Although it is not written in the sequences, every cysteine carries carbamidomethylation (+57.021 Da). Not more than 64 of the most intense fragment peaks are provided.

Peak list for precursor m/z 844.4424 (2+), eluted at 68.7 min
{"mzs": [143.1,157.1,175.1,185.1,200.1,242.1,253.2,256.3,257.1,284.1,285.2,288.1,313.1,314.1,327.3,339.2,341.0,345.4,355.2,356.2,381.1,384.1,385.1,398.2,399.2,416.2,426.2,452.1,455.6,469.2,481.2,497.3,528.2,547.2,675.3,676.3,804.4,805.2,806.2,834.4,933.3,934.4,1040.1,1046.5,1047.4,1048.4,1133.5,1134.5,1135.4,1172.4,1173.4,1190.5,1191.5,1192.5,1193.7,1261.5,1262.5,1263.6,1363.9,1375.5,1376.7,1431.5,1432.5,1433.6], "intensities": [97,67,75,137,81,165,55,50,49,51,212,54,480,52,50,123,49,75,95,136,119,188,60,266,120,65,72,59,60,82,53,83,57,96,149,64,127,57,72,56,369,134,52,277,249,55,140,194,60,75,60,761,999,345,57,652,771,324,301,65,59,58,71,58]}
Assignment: LAAGLAGSLEEQMAGLR at M+1
Assignment confidence: fair, 80%
Measured neutral mass: 1686.870 Da (M+1 peak)
Peak annotations: 175.1: y_1, 185.1: b_2, 285.2: a_4, 288.1: y_2, 313.1: b_4, 398.2: a_5 or y_4-H2O, 416.2: y_4, 426.2: b_5, 469.2: a_6, 497.3: b_6, 547.2: y_5, 675.3: y_6, 676.3: y_6 isotope, 804.4: y_7, 805.2: y_7 isotope, 933.3: y_8, 934.4: y_8 isotope, 1046.5: y_9, 1133.5: y_10, 1172.4: y_11-H2O, 1173.4: y_11-H2O isotope, 1190.5: y_11, 1261.5: y_12

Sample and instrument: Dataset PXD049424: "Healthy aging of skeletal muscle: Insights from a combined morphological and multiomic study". The sample is from Homo sapiens. Recorded for this sample: material: skeletal muscle biopsy; clinical group: healthy (no neuromuscular disorder); extract: whole tissue protein lysate, tryptic digest. Digestion protease: trypsin. Data were collected with HCD fragmentation on Orbitrap Fusion Lumos. MS2 resolution: low (0.5 m/z tolerance).